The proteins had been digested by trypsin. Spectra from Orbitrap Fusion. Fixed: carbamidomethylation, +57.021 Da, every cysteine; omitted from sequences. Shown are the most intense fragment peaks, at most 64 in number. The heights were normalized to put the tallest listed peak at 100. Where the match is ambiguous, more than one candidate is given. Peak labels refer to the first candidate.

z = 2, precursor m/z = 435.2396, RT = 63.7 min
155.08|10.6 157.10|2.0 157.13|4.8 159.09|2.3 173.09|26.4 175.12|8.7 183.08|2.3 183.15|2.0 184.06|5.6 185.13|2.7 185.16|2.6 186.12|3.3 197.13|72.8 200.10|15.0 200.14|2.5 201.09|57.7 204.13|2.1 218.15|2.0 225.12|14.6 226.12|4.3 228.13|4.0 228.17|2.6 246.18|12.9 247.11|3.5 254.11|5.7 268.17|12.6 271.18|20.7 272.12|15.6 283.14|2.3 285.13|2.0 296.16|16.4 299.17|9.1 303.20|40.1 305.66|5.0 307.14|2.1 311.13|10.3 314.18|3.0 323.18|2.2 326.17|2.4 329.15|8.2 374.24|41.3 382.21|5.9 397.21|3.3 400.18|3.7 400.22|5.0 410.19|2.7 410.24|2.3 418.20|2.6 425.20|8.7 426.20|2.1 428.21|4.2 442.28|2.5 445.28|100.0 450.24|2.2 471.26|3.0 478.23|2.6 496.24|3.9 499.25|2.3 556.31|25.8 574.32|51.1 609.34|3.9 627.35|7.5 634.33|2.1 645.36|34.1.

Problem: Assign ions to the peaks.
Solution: 246.18 is y_2 +VK | 303.20 is y_3 +G | 374.24 is y_4 +A | 445.28 is y_5 +A | 574.32 is y_6 +E | 645.36 is y_7 +A | 323.18 is y_7++ | 225.12 is b_2 +[Gln->pyro-Glu]-QL | 296.16 is b_3 +A | 425.20 is b_4 +E | 496.24 is b_5 +A | 228.17 is y_2-H2O | 556.31 is y_6-H2O | 627.35 is y_7-H2O | 314.18 is y_7-H2O++ | 478.23 is b_5-H2O | 197.13 is a_2 | 268.17 is a_3 | 397.21 is a_4 | 157.10 is int. GV | 157.13 is int. LA-CO | 173.09 is int. AE-CO | 183.08 is int. AE-H2O | 185.13 is int. LA | 200.10 is int. AAG | 201.09 is int. AE | 228.13 is int. AGV | 254.11 is int. AEA-H2O | 272.12 is int. AEA | 299.17 is int. AAGV | 329.15 is int. EAAG

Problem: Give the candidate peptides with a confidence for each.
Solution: [Gln->pyro-Glu]-QLAEAAGVK
Match confidence: very high
Also possible: none

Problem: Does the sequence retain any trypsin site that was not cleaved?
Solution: The peptide contains none.

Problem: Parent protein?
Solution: Outer membrane protein, 28Kda (omp28, Q5LTI5, Ruegeria pomeroyi), residues 172 to 180.